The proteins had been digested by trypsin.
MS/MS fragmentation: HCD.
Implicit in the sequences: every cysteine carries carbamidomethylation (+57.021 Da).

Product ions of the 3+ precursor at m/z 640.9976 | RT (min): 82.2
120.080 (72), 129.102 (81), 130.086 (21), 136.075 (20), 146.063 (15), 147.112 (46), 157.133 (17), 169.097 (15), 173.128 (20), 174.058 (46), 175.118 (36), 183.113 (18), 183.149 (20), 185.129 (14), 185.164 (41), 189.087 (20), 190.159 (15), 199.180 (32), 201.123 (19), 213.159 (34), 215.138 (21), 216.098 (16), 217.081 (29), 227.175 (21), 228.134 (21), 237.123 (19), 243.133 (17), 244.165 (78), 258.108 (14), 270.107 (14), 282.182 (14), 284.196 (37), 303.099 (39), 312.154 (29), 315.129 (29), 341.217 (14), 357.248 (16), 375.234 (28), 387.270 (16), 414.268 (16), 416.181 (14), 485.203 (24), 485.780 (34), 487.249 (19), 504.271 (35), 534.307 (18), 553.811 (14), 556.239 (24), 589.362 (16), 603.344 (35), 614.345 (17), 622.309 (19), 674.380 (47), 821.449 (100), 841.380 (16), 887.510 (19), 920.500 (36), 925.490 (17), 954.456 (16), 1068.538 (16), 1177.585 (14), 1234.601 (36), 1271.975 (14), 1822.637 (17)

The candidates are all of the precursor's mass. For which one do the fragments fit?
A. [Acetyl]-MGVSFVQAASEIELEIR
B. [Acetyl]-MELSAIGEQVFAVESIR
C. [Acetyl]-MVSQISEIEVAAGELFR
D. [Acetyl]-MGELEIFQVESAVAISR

B

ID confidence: high, 99%
Assignments:
ion	m/z
y(1)	175.118
y(3)	375.234
y(4)	504.271
y(5)	603.344
y(6)	674.380
y(7)	821.449
b(1)	174.058
b(2)	303.099
b(3)	416.181
y(4)-NH3	487.249
b(4)-H2O	485.203
b(5)-H2O	556.239
a(1)	146.063
internal-GEQ	315.129
immonium F	120.080